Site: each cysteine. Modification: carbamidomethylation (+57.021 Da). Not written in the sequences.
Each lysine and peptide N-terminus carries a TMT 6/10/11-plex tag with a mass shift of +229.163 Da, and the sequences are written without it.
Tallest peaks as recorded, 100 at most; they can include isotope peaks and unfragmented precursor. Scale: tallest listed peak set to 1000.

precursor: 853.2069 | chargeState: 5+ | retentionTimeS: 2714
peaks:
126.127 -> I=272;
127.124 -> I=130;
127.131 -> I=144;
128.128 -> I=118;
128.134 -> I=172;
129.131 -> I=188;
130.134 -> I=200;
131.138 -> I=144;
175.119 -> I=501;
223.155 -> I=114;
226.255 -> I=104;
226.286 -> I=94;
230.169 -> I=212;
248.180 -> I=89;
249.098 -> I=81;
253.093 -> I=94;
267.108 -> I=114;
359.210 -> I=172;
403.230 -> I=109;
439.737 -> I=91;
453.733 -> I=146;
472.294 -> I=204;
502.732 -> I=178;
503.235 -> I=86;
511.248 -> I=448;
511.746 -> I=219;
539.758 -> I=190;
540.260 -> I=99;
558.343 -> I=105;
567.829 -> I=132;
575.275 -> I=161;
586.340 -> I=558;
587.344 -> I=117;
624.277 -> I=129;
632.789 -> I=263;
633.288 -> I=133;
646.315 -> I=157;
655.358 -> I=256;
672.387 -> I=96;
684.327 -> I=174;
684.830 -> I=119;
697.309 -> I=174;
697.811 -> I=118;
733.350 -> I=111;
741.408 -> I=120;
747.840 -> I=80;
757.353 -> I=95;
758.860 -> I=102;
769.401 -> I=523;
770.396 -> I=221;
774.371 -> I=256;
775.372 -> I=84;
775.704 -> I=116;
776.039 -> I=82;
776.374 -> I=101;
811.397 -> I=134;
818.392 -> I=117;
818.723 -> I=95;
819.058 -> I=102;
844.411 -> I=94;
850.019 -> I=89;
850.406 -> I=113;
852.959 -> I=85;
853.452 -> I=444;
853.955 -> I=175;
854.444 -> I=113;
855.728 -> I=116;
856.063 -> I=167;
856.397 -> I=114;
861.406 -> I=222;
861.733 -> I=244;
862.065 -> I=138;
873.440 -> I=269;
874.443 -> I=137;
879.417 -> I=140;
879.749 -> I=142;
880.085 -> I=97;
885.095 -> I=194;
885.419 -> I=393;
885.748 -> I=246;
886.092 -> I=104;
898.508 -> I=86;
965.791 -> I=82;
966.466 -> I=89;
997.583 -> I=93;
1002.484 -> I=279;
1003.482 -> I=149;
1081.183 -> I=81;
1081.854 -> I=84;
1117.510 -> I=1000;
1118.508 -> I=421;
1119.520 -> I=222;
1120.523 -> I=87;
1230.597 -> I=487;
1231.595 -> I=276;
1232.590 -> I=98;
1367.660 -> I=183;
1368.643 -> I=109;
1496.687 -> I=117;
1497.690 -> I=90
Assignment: ELNS[Dehydrated]NHDGADETSEKEQQEAIEHIDEVQNEIDR, 0.85; alternatively something unlisted, 0.15
Formula: C170[13C]8H279N49[15N]2O70
Calculated mass: 4261.0049 Da
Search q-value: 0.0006
Precursor neutral mass: 4260.998 Da
Ion assignments: y9 (1117.51); b3 (586.34); b5 (769.40); y1 (175.12); y10 (1230.60); b7^2+ (511.25); y9 M+1 (1118.51); y8 (1002.48); y10 M+1 (1231.60); reporter ion (126.13); y7 (873.44); b10^2+ (632.79); y6 (774.37); b4 (655.36); b19^3+ M+1 (861.73); b19^3+ (861.41); y9 M+2 (1119.52); b7^2+ M+1 (511.75); whole tag (230.17); b2 (472.29); reporter ion (130.13); b20^3+ (885.10); b8^2+ (539.76); reporter ion (129.13); y11 (1367.66); b7-NH3^2+ (502.73); y11^2+ (684.33); b11^2+ (697.31); b1 (359.21); reporter ion (128.13); b9^2+ (575.28); y5 (646.32); y8 M+1 (1003.48); b6^2+ (453.73); reporter ion (131.14); reporter ion (127.13); b19^3+ M+2 (862.07); y7 M+1 (874.44); b10^2+ M+1 (633.29); reporter ion (127.12); b10-NH3^2+ (624.28); a5 (741.41); y11^2+ M+1 (684.83); reporter ion (128.13); b11^2+ M+1 (697.81); b18^3+ (818.39); y12 (1496.69); b3 M+1 (587.34); int EH (267.11); y3 (403.23); a3 (558.34); b18^3+ M+2 (819.06); b8^2+ M+1 (540.26); y10 M+2 (1232.59); y6-NH3 (757.35); b18^3+ M+1 (818.72); int HD (253.09); y12 M+1 (1497.69); y9 M+3 (1120.52); b7-NH3^2+ M+1 (503.24); y6 M+1 (775.37); b22^3+ (965.79); int EH-H2O (249.10); y26^3+ (1081.18); b12^2+ (747.84)

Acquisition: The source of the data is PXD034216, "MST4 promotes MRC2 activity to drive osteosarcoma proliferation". This sample is of Homo sapiens origin. Sample conditions: strain: SaOS-2; material: osteosarcoma cells; tmt mix: MST4 overexpression and empty vector control, three replicates each. Digestion was done with trypsin. Run on Orbitrap Fusion, fragmented with HCD.